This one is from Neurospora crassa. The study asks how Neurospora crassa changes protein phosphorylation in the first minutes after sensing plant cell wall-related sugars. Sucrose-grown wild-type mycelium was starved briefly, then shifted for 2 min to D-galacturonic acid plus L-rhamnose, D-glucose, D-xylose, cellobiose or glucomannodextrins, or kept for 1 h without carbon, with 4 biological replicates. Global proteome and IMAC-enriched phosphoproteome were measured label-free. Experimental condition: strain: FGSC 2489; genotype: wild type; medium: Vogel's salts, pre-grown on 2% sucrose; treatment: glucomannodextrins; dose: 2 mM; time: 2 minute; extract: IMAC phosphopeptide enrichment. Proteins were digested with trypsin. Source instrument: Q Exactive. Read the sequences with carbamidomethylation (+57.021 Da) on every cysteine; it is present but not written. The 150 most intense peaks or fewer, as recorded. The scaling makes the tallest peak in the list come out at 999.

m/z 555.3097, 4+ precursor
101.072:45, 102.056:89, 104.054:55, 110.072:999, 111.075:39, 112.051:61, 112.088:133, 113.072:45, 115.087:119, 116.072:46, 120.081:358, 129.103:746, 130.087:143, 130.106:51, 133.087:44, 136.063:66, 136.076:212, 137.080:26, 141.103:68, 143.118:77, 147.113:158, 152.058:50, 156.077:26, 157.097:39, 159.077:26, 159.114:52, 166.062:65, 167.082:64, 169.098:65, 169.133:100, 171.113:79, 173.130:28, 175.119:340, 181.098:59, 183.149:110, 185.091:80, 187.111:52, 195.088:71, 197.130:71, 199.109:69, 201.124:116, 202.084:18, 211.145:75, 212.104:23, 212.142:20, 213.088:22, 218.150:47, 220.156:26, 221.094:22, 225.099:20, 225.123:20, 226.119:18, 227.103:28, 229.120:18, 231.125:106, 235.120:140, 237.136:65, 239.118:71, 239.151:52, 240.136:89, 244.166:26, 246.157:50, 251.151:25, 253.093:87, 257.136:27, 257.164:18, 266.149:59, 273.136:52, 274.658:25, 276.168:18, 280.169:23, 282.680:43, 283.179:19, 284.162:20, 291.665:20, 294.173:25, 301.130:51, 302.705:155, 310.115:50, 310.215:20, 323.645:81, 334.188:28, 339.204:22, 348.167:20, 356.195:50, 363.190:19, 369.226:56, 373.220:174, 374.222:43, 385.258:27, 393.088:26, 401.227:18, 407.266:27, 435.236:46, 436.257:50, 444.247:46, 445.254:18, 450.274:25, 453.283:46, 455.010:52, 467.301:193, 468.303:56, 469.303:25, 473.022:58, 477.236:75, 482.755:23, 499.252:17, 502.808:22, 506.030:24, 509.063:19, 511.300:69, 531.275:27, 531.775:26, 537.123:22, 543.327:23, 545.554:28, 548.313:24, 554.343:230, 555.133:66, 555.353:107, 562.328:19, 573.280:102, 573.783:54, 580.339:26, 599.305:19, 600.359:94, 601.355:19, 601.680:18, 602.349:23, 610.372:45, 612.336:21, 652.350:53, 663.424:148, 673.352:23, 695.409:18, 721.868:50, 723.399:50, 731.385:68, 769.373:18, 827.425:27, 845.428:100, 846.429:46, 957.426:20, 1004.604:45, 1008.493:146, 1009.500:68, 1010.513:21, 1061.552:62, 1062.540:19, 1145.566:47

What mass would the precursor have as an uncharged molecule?
Take the m/z, subtract 1.00728, multiply what remains by 4, and you get 2217.210 Da.

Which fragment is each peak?
101.072 imm Q, 104.054 imm M, 110.072 imm H, 111.075 imm H 13C, 112.088 imm R-NH3, 120.081 b2-H2O^2, 136.076 imm Y, 137.080 imm Y 13C, 169.098 b3-NH3^2, 175.119 y1, 187.111 y3^2, 239.151 b2-H2O, 240.136 b2-NH3, 257.164 b2, 276.168 y2, 282.680 b5^2, 283.179 b5^2 13C, 310.215 int. IPV, 339.204 int. QPI, 356.195 y3-NH3, 373.220 y3, 374.222 y3 13C, 407.266 int. PIPV, 435.236 int. PTVH, 436.257 int. QPIP, 450.274 b4-NH3, 467.301 b4, 468.303 b4 13C, 469.303 b4 13C2, 543.327 y5, 573.280 y10^2, 573.783 y10^2 13C, 600.359 y6, 663.424 b6, 673.352 y12^2, 721.868 y13^2, 731.385 y7, 827.425 y8-H2O, 845.428 y8, 846.429 y8 13C, 1008.493 y9, 1009.500 y9 13C, 1145.566 y10

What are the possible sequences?
KQPIPVLPTVHYNMGGIPTR (confidence 0.99)

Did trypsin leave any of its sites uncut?
1 missed, following K1.